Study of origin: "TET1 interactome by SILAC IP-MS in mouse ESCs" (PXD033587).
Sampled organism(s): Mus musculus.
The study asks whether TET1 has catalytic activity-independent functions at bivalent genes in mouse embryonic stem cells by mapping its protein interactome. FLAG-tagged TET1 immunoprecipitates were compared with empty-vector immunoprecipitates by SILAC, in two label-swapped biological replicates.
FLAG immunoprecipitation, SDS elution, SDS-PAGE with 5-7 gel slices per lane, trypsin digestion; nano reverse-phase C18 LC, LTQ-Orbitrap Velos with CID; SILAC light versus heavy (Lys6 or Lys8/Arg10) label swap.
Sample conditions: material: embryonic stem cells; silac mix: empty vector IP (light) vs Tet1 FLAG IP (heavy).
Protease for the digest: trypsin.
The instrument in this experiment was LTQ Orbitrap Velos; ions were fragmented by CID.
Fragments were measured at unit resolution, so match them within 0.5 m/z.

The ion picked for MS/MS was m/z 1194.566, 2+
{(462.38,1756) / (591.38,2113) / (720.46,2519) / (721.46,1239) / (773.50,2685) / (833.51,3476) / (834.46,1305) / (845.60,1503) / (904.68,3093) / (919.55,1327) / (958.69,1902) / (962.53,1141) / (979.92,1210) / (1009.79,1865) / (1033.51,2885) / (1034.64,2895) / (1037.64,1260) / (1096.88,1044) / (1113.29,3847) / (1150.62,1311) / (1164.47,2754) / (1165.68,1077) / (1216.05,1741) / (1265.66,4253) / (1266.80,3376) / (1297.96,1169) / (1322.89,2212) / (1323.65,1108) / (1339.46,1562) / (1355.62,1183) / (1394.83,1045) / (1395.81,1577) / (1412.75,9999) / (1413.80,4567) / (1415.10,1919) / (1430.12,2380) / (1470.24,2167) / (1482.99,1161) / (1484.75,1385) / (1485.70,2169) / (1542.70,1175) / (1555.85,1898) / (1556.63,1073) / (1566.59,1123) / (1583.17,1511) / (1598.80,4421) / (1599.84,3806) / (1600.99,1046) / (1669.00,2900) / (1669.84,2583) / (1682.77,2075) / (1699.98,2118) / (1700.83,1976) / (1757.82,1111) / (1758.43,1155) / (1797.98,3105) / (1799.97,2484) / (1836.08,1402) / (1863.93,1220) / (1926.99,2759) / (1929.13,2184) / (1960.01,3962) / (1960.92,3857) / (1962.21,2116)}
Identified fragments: {"y3": 462.38, "y4": 591.38, "y5": 720.46, "y6": 833.51, "y7": 904.68, "y8": 1033.51, "y10": 1265.66, "y11": 1412.75, "y12": 1598.80, "y13": 1699.98, "y15": 1960.01, "y16²⁺": 1037.64, "b11": 1355.62, "b12": 1484.75, "b13": 1555.85, "b14": 1669.00, "b15": 1797.98, "b16": 1926.99, "y11-H2O": 1394.83, "y11-NH3": 1395.81, "b7-NH3": 773.50, "b8-H2O": 958.69, "y5+i": 721.46, "y6+i": 834.46, "y10+i": 1266.80, "y11+i": 1413.80, "y12+i": 1599.84, "b14+i": 1669.84, "y13+i": 1700.83, "y15+i": 1960.92}
Putative peptide: [+57.0215]-VASNPYTWFTMEALEETWR
Chance of being right: 70%
Neutral mass: 2387.117 Da